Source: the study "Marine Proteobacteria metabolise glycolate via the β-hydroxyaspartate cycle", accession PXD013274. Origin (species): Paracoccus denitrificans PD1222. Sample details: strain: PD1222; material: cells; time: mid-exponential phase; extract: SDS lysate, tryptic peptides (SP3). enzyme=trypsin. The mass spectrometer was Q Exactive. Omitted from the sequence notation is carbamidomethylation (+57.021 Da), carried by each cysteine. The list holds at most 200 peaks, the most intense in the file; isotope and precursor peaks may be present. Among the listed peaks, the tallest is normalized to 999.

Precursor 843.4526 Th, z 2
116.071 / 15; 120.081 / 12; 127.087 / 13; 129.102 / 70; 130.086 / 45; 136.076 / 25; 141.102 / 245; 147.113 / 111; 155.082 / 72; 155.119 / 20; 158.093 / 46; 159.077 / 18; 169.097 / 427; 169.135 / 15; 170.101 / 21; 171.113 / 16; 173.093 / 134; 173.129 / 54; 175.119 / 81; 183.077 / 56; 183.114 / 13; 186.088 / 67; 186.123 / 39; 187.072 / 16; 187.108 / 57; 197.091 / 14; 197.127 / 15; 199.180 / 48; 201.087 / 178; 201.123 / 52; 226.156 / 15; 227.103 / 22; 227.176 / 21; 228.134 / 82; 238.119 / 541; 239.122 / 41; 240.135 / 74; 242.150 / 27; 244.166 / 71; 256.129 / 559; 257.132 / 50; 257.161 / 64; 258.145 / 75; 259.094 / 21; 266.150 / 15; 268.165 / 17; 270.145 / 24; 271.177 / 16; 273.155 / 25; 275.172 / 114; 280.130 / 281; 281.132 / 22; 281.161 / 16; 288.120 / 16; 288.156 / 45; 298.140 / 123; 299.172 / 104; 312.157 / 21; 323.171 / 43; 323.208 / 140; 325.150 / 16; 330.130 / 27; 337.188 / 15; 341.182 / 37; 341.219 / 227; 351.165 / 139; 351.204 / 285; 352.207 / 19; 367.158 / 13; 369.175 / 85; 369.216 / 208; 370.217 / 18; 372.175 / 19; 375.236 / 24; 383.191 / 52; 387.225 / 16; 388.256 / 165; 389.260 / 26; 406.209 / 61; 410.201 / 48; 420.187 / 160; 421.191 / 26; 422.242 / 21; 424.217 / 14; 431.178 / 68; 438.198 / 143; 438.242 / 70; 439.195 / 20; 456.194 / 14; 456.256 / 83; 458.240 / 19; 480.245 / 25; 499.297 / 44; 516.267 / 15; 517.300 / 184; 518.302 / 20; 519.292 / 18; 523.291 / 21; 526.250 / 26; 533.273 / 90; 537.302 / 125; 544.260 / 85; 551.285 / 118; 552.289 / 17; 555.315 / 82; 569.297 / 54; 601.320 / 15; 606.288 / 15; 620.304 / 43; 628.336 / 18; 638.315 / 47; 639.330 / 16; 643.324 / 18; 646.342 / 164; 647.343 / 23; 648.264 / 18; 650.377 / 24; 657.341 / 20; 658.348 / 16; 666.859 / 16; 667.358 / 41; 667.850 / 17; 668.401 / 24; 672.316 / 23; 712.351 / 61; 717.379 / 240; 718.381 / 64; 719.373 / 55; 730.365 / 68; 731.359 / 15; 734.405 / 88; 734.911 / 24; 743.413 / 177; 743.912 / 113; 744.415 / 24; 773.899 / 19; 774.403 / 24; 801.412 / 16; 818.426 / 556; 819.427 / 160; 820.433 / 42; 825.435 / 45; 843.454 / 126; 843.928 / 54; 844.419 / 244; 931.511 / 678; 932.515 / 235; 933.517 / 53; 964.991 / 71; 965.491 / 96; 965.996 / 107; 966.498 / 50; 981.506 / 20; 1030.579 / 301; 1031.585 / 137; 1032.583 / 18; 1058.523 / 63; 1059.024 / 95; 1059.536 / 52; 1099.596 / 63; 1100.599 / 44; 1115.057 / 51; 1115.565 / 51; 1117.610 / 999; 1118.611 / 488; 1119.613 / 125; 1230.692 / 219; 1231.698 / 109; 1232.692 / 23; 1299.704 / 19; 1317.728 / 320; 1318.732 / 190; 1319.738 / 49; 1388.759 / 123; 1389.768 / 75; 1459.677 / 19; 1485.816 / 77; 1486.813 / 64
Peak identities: 147.11: y1, 275.17: y2, 388.26: y3, 517.30: y4, 646.34: y5, 717.38: y6, 818.43: y7, 931.51: y8, 1030.58: y9, 1117.61: y10, 1230.69: y11, 1317.73: y12, 1388.76: y13, 1485.82: y14, 743.41: y14 2+, 201.09: b2, 298.14: b3, 369.18: b4, 569.30: b6, 129.10: y1-H2O, 130.09: y1-NH3, 257.16: y2-H2O, 258.15: y2-NH3, 628.34: y5-H2O, 1099.60: y10-H2O, 734.41: y14-H2O 2+, 183.08: b2-H2O, 280.13: b3-H2O, 351.17: b4-H2O, 438.20: b5-H2O, 551.29: b6-H2O, 638.32: b7-H2O, 173.09: a2, 270.15: a3, 341.18: a4, 843.45: precursor 2+, 141.10: internal AP-CO, 159.08: internal AS, 169.10: internal AP, 173.13: internal SI-CO, 183.11: internal SI-H2O, 187.11: internal SV, 201.12: internal SI, 238.12: internal PAS-H2O, 240.14: internal APA, 242.15: internal LQ, 256.13: internal PAS, 259.09: internal EE, 288.16: internal SIS, 330.13: internal AEE, 369.22: internal PASI, 372.18: internal EEL, 387.23: internal SISV, 431.18: internal TAEE, 555.32: internal PASISV, 170.10: internal AP isotope, 239.12: internal PAS-H2O isotope, 257.13: internal PAS isotope, 281.13: b3-H2O isotope, 370.22: internal PASI isotope, 389.26: y3 isotope, 518.30: y4 isotope, 552.29: b6-H2O isotope, 647.34: y5 isotope, 718.38: y6 isotope, 734.91: y14-H2O 2+ isotope, 743.91: y14 2+ isotope, 744.42: y14 2+ 2nd isotope, 819.43: y7 isotope, 820.43: y7 2nd isotope, 932.52: y8 isotope, 933.52: y8 2nd isotope, 1031.59: y9 isotope, 1032.58: y9 2nd isotope, 1100.60: y10-H2O isotope, 1118.61: y10 isotope, 1119.61: y10 2nd isotope, 1231.70: y11 isotope, 1232.69: y11 2nd isotope, 1318.73: y12 isotope, 1319.74: y12 2nd isotope, 1389.77: y13 isotope, 1486.81: y14 isotope
Peptide call: EAPASISVITAEELQK (prob. 0.99)
Modifications: none | Formula: C73H124N18O27 | Precursor mass error: +1.4 ppm | Matched intensity: 72% | From protein: TonB-dependent receptor (Pden_2046, A1B3P4) | Protein's organism: Paracoccus denitrificans | Residues the ladder does not order: E1-A2